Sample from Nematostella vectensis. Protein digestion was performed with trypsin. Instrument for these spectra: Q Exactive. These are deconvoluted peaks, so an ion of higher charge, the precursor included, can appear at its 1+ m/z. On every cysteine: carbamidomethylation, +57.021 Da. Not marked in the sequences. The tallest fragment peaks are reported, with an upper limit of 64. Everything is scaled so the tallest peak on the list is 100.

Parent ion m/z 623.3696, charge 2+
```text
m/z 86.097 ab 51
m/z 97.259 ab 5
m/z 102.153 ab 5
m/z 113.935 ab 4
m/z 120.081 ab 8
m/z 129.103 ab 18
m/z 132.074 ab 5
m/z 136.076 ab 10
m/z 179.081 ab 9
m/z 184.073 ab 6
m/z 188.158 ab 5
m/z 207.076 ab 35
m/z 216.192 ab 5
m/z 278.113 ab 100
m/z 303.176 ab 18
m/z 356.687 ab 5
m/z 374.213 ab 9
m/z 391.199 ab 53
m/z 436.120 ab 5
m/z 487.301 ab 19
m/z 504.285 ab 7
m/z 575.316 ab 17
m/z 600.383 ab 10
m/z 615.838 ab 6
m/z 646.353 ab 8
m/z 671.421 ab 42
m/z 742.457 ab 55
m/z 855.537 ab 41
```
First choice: (carb)-YALLAAILAGAR
Conf.: 0.90
Mods: carbamylation on the N-terminus
Chemical formula: C57H96N16O15
Theoretical neutral mass: 1244.7241 Da
Bond coverage: 9 of 11
Protein match: Uncharacterized protein (NEMVEDRAFT_v1g239950, A7RQD5)
Position in protein: 57-68
Species: Nematostella vectensis
Measured neutral mass: 1244.725 Da
Order not shown by the fragments: G10-R12
Peak assignments: {"86.097": "imm(L/I)", "136.076": "imm(Y)", "179.081": "a1", "207.076": "b1", "278.113": "b2", "303.176": "y3", "374.213": "y4", "391.199": "b3", "487.301": "y5", "504.285": "b4", "575.316": "b5", "600.383": "y6", "646.353": "b6", "671.421": "y7", "742.457": "y8", "855.537": "y9"}